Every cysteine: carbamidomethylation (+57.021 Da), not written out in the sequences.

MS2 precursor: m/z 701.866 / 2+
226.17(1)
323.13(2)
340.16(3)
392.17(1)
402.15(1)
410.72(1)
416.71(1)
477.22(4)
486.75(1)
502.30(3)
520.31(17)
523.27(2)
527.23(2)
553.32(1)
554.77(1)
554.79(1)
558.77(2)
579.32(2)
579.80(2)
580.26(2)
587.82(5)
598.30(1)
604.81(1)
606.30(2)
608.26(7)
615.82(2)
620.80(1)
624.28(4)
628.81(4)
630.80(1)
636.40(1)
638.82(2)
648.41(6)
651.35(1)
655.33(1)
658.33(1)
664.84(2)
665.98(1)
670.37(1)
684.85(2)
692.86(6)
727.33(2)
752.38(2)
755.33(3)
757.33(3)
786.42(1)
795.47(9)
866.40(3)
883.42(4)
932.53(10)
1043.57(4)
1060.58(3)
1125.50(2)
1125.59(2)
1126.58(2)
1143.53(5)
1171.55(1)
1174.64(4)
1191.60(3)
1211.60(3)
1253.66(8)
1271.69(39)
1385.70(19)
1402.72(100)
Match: MPNQHFKPYLK
Match probability: 99%
Elemental formula: C66H99N17O15S
Matched intensity: 74%
Backbone bonds with an ion: 9 of 10
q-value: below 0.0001
Precursor neutral mass: 1401.717 Da
Assignments: 520.31 = y4, 648.41 = y5, 795.47 = y6, 932.53 = y7, 1060.58 = y8, 1174.64 = y9, 587.82 = y9++, 1271.69 = y10, 608.26 = b5, 755.33 = b6, 883.42 = b7, 1143.53 = b9, 628.81 = b10++, 502.30 = y4-H2O, 1043.57 = y8-NH3, 866.40 = b7-NH3, 580.26 = a5, 727.33 = a6, 692.86 = precursor-H2O++, 1402.72 = precursor, 340.16 = internal PNQ, 477.22 = internal PNQH, 527.23 = internal NQHF, 624.28 = internal PNQHF, 752.38 = internal PNQHFK

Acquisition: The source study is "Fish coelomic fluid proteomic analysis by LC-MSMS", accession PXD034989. Cleavage enzyme: trypsin. The instrument used was timsTOF Pro.